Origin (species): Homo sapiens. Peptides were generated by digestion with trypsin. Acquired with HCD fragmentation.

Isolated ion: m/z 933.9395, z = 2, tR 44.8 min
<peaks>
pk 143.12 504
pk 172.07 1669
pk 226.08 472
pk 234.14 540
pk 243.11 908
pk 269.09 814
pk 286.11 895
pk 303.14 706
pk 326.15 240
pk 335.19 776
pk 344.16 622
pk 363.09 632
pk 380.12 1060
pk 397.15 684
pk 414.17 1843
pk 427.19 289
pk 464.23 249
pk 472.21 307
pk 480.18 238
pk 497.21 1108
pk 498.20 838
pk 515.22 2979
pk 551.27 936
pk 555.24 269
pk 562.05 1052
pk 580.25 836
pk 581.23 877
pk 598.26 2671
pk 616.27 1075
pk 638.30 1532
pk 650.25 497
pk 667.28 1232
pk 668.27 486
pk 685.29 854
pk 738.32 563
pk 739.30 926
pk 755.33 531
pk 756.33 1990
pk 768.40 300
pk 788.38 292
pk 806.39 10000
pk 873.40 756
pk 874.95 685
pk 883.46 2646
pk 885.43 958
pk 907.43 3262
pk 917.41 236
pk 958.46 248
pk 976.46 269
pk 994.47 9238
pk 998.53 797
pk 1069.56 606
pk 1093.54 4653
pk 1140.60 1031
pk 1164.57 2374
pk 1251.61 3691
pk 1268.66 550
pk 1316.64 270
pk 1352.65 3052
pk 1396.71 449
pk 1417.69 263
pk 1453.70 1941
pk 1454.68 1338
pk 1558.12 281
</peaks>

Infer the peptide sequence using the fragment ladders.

Charge 2+ and m/z 933.9395 put the neutral mass of the precursor at 1865.864 Da.

Start at 19.018 (water plus a proton) and follow the y series from the C-terminus:
y2 234.14: +215.12 = a gap (could be K + S, in either order)
y3 335.19: +101.05 = T
y4 464.23: +129.04 = E
y5 551.27: +87.04 = S
y6 638.30: +87.03 = S
y8 806.39: +168.09 = a gap (could be A + P, in either order)
y9 907.43: +101.04 = T
y10 994.47: +87.04 = S
y11 1093.54: +99.07 = V
y12 1164.57: +71.03 = A
y13 1251.61: +87.04 = S
y14 1352.65: +101.04 = T
y15 1453.70: +101.05 = T
Delta mass, final y ion to intact peptide (MH+): 413.17 = an unread stretch

b ladder from the N-terminus, baseline proton = 1.007:
b ion 172.07: +171.06 = a gap (could be G + N, in either order)
b ion 286.11: +114.04 = N
b ion 414.17: +128.06 = Q
b ion 515.22: +101.05 = T
b ion 616.27: +101.05 = T
b ion 873.40: +257.13 = a gap (could be A + W, or E + K, or R + T, in either order)

The steps fix <171.06>NQTTSAVST<168.09>SSET<215.12>, where a mass stands for residues that they leave open.

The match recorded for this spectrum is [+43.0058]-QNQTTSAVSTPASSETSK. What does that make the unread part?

[+43.0058]-Q weighs 171.064, for the gap of 171.06.
PA weighs 168.090, for the gap of 168.09.
SK weighs 215.127, for the gap of 215.12.
Whole peptide: calculated 1865.860 Da, measured 1865.864.

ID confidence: 99%
Annotation: b1 = 172.07 | y2 = 234.14 | internal-NQ = 243.11 | b2-NH3 = 269.09 | b2 = 286.11 | internal-NQT-H2O = 326.15 | y3 = 335.19 | internal-NQT = 344.16 | b3-NH3 = 397.15 | b3 = 414.17 | y4 = 464.23 | internal-PASSE = 472.21 | b4-H2O = 497.21 | b4-NH3 = 498.20 | b4 = 515.22 | y5 = 551.27 | b5-H2O = 598.26 | b5 = 616.27 | y6 = 638.30 | b6-H2O = 685.29 | b7-H2O = 756.33 | y8-H2O = 788.38 | y8 = 806.39 | b8 = 873.40 | y9 = 907.43 | y10-H2O = 976.46 | y10 = 994.47 | y11 = 1093.54 | y12 = 1164.57 | y13 = 1251.61 | y14 = 1352.65 | y15 = 1453.70